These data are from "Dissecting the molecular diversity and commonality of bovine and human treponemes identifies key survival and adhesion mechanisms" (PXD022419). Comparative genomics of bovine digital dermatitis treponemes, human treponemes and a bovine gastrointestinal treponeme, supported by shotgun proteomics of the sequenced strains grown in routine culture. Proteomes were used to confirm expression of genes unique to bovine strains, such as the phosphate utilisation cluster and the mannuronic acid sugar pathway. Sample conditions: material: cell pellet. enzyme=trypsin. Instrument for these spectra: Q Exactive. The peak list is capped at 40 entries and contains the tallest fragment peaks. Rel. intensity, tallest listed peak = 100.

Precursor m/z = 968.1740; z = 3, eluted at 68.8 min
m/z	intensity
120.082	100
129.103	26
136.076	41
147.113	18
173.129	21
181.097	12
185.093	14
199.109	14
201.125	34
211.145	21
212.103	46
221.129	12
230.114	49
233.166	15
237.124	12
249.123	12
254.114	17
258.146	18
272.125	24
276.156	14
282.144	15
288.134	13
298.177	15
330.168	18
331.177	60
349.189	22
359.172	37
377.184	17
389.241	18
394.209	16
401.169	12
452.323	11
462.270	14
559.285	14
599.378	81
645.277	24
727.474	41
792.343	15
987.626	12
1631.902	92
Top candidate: AGTFISLESTTYPTTTEDFIKPIIEK - 90%
Elemental formula: C133H208N28O44
Precursor mass error: +3.5 ppm
Intensity explained: 77%
Backbone bonds with an ion: 9 of 25
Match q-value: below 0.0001
Order not shown by the fragments: A1-T3, I5-Y12, P13-D18, F19-I20, P22-I23
Annotation:
120.082	100	F immonium
129.103	26	y1-H2O
136.076	41	Y immonium
147.113	18	y1
173.129	21	int IS-CO
181.097	12	int PT-H2O
185.093	14	?
199.109	14	int PT
201.125	34	int IS
211.145	21	int PI
212.103	46	b3-H2O
221.129	12	int TF-CO
230.114	49	b3
233.166	15	?
237.124	12	?
249.123	12	int TF
254.114	17	?
258.146	18	y2-H2O
272.125	24	?
276.156	14	y2
282.144	15	?
288.134	13	?
298.177	15	?
330.168	18	int SLE
331.177	60	?
349.189	22	a4
359.172	37	b4-H2O
377.184	17	b4
389.241	18	y3
394.209	16	?
401.169	12	?
452.323	11	int IKPI
462.270	14	?
559.285	14	b6-H2O
599.378	81	y5
645.277	24	int PTTTED
727.474	41	y6
792.343	15	?
987.626	12	y8
1631.902	92	y14